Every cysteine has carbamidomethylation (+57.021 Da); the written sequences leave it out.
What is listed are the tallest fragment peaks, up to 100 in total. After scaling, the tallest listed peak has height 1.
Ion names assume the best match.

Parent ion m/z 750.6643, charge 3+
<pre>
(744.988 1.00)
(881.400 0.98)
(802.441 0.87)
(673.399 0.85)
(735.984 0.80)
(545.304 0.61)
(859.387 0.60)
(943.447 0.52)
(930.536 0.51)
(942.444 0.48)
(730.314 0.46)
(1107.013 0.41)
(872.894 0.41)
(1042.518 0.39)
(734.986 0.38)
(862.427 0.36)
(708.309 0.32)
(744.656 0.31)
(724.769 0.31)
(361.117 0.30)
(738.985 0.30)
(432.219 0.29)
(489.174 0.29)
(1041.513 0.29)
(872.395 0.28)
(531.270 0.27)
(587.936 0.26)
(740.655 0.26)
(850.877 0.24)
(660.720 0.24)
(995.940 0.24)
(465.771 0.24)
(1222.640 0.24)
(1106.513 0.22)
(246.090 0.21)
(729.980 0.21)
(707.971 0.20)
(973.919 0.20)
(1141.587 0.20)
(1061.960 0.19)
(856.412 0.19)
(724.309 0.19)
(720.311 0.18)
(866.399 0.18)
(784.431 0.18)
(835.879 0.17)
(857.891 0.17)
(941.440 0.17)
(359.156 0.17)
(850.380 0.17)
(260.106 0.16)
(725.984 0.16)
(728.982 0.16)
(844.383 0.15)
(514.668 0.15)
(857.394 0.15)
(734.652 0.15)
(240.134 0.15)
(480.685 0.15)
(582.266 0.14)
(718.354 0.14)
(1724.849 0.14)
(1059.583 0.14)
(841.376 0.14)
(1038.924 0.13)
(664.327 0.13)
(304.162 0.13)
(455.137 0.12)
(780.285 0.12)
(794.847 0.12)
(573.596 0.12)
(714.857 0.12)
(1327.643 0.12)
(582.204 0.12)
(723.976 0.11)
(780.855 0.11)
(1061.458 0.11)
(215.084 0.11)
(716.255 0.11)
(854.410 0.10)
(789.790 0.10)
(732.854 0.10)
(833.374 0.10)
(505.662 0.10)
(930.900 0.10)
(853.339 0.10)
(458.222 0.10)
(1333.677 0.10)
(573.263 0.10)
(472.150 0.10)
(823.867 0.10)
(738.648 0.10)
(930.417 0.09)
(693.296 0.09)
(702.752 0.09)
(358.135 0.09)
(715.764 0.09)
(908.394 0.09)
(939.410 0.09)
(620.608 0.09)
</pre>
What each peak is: b3 (260.106); y2 (304.162); y3 (432.219); y7++ (465.771); y4 (545.304); y5 (673.399); y17+++ (707.971); y17+++ 13C (708.309); b13-H2O++ (715.764); b13-NH3++ (716.255); b13++ (724.769); p-H2O+++ (744.656); p-NH3+++ (744.988); b14-H2O++ (780.285); y6-H2O (784.431); y6 (802.441); b15++ (853.339); y14++ (862.427); y7 (930.536); b17++ (973.919); y16++ (995.940); y8 (1059.583); y17++ (1061.458); y17++ 13C (1061.960); y9 (1222.640); y10-H2O (1333.677)
What it could be: {"GAMNDPSTSEYEKEKLQER with a potassium ion in place of a proton (+37.956 Da); the site is not settled": "90%"}
Source protein: Mitochondrial heat shock protein 60-like protein (CTHT_0006080, G0RYB3) | Taxon: Chaetomium thermophilum | Observed mass: 2248.971 Da

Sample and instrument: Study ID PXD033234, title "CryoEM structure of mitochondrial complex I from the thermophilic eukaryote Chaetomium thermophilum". The sample was prepared from Thermochaetoides thermophila. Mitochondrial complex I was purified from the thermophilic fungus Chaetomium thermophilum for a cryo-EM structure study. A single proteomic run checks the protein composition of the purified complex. Sample details: material: purified mitochondrial complex I. Digestion was done with trypsin. Acquired on Orbitrap Fusion Lumos with HCD.